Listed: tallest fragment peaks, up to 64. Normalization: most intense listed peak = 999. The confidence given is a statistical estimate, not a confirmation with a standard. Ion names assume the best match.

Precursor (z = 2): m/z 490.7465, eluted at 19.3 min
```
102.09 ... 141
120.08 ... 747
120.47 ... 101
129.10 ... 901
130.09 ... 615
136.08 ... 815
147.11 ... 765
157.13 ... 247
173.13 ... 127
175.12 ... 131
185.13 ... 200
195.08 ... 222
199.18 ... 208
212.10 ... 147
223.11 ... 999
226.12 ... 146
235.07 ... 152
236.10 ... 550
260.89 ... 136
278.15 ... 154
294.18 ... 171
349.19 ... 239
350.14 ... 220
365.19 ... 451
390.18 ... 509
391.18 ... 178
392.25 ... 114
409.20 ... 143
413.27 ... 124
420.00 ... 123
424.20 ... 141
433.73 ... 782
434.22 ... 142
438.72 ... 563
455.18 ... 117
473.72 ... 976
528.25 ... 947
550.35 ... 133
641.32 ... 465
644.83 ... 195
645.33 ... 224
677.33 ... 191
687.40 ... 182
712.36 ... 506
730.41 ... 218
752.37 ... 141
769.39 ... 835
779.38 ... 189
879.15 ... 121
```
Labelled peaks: 147.11 (y1 +K), 278.15 (y2 +M), 365.19 (y3 +S), 528.25 (y4 +Y), 641.32 (y5 +L), 769.39 (y7 +GA), 433.73 (y8++ +P), 212.10 (b2 +NP), 129.10 (y1-H2O), 130.09 (y1-NH3), 752.37 (y7-NH3), 195.08 (b2-NH3), 157.13 (AL-CO internal), 185.13 (AL internal), 226.12 (PGA internal), 136.08 (Y immonium)
Best hit: NPGALYSMK
P(correct): 99%
Competing matches: none
Elemental formula: C43H69N11O13S; Calculated monoisotopic mass: 979.4797 Da; Error: -1.3 ppm; Intensity explained: 46%; From protein: Stage V sporulation protein B (spoVB, Q180Z7); Neutral mass: 979.478 Da; Stretches of unproven order: G3-A4

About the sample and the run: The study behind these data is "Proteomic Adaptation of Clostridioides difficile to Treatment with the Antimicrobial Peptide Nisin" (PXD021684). Sampled organism(s): Clostridioides difficile 630. The study follows the proteome of Clostridioides difficile 630Δerm adapting to a sublethal dose of the antimicrobial peptide nisin. Cultures in three biological replicates were sampled before treatment and 90 and 180 min after nisin addition. Cytosolic and membrane-enriched fractions were analysed separately by gel-based LC-MS/MS. Experimental condition: strain: 630Δerm; genotype: wild type; material: cells; medium: brain heart infusion; treatment: none (control, before nisin); time: 0 min; extract: membrane fraction; method: Q Exactive, top10 DDA. Proteins were digested with trypsin. The method of fragmentation was HCD.